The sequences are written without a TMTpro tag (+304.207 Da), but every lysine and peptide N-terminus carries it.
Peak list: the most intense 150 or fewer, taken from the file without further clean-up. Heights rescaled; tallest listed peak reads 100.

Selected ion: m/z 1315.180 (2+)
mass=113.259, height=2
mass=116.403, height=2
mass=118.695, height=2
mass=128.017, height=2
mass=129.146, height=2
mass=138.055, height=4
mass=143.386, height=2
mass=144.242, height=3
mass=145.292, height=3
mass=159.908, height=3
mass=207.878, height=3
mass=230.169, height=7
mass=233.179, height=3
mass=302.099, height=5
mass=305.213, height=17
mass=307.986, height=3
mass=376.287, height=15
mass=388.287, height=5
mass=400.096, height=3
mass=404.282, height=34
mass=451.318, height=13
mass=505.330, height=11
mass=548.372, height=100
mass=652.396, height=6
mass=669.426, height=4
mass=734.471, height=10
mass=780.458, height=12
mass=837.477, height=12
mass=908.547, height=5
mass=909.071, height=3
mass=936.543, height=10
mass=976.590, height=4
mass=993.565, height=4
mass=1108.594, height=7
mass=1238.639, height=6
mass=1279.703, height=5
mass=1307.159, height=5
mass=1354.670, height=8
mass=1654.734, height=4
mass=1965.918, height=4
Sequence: VTFQGVGDEDGEDEISVPK [secure]
Modified residues: only the fixed ones
Molecular formula: C102[13C]14H183N23[15N]4O41
Matched intensity: 75%
Bonds covered: 12 of 18
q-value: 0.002
Protein: CD2 antigen cytoplasmic tail-binding protein 2 (Cd2bp2, Q9CWK3)
Location: 6-24
Protein's organism: Mus musculus
Peak identities:
| m/z | ion |
|---|---|
| 548.37 | y2 |
| 404.28 | b1 |
| 305.21 | tag ion |
| 376.29 | a1 |
| 451.32 | y1 |
| 780.46 | b4 |
| 837.48 | b5 |
| 505.33 | b2 |
| 936.54 | b6 |
| 734.47 | y4 |
| 1108.59 | b8 |
| 652.40 | b3 |
| 302.10 | int GDE |
| 908.55 | a6 |
| 993.57 | b7 |
| 976.59 | y6 |

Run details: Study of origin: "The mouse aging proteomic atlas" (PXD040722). The sample under study is from Mus musculus. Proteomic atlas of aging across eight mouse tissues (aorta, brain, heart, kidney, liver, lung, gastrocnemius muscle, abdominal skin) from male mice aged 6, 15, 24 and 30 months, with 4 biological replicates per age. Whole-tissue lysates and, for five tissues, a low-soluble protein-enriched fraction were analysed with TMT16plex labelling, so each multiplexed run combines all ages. Sample conditions: strain: C57BL/6J; genotype: wild type; mixed in run: ages 6, 15, 24 and 30 months. Proteolysis was carried out with trypsin. Mass spectrometer used: Orbitrap Fusion Lumos.